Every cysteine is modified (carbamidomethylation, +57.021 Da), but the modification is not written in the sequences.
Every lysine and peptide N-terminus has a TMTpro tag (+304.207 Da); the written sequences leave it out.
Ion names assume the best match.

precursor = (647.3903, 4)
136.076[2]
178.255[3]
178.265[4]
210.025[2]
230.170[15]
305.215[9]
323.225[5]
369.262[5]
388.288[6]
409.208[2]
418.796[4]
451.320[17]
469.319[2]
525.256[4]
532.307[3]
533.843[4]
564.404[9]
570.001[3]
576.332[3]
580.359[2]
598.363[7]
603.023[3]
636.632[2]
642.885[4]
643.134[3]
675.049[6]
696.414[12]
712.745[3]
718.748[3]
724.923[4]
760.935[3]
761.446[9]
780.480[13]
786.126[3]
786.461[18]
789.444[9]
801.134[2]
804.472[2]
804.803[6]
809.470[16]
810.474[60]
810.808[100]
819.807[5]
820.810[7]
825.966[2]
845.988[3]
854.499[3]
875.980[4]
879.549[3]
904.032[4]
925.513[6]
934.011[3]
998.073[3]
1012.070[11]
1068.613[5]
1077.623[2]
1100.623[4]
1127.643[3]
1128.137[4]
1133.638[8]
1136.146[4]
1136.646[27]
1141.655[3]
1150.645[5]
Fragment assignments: 451.32: y1, 564.40: y2, 780.48: y4, 879.55: y5, 696.41: y9 2+, 760.94: y10 2+, 875.98: y12 2+, 925.51: y13 2+, 369.26: b1 2+, 418.80: b2 2+, 469.32: b3 2+, 533.84: b4 2+, 598.36: b5 2+, 532.31: b8 3+, 854.50: b9 2+, 570.00: b9 3+, 904.03: b10 2+, 603.02: b10 3+, 1012.07: b12 2+, 675.05: b12 3+, 1068.61: b13 2+, 712.75: b13 3+, 724.92: b7-NH3 2+, 789.44: b8-NH3 2+, 845.99: b9-NH3 2+, 642.89: precursor-H2O 4+, 643.13: precursor-NH3 4+, 305.22: cleaved tag
Best candidate: KVTEENRELVSELK
P(correct): 0.99
Molecular formula: C95[13C]21H199N23[15N]6O35 | Precursor mass error: +4.3 ppm | Bonds covered: 10 of 13 | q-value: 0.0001 | Taxon: Mus musculus | Measured neutral mass: 2585.532 Da | Residues whose order the peaks leave open: N6-E8, S11-E12

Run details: The material is from Mus musculus. Sample conditions: material: heart. enzyme=trypsin. These are HCD spectra acquired on Orbitrap Fusion Lumos.